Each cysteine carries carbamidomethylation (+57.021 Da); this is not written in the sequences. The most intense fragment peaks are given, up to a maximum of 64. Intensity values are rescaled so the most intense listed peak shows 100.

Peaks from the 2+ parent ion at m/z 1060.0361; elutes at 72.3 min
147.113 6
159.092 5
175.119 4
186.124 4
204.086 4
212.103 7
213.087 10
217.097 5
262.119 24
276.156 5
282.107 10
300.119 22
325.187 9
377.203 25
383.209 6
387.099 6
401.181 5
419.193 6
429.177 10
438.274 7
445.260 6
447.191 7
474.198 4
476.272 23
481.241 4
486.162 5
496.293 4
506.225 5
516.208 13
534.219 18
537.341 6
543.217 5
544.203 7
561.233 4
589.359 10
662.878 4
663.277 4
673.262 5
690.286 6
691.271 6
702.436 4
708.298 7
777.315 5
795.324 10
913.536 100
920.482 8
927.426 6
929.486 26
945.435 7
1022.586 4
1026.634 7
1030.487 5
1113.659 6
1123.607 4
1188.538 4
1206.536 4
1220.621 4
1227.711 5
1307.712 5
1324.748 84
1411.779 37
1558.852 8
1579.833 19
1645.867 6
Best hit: FNPDSFSPNSIPNLIVTEK
How sure: confident
PTMs: none | Formula: C96H147N23O31 | Calculated mass: 2118.0633 Da | Order not fixed by the main ion series: F1-N2, P3-D4, P12-N13
Ion assignments: 147.113 (y1), 212.103 (int(NP)), 213.087 (int(PD)), 262.119 (b2), 276.156 (y2), 282.107 (int(PDS-H2O)), 300.119 (int(PDS)), 325.187 (int(IPN)), 377.203 (y3), 419.193 (int(SFSP)), 438.274 (int(IPNL)), 447.191 (int(PDSF)), 474.198 (b4), 476.272 (y4), 534.219 (int(PDSFS)), 537.341 (int(PNLIV)), 543.217 (b5-H2O), 544.203 (b5-NH3), 561.233 (b5), 589.359 (y5), 662.878 (y12²⁺), 690.286 (b6-H2O), 691.271 (b6-NH3), 702.436 (y6), 708.298 (b6), 777.315 (b7-H2O), 795.324 (b7), 913.536 (y8), 920.482 (y17-H2O²⁺), 929.486 (y17²⁺), 1026.634 (y9), 1113.659 (y10), 1188.538 (b11-H2O), 1206.536 (b11), 1227.711 (y11), 1307.712 (y12-NH3), 1324.748 (y12), 1411.779 (y13), 1558.852 (y14), 1645.867 (y15)

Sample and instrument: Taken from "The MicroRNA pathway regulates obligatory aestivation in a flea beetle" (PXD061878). The sample comes from Psylliodes chrysocephalus. Recorded for this sample: material: whole body, adult females (pool of 4). The peptides come from proteins digested with trypsin. Spectra were recorded on Q Exactive using HCD fragmentation.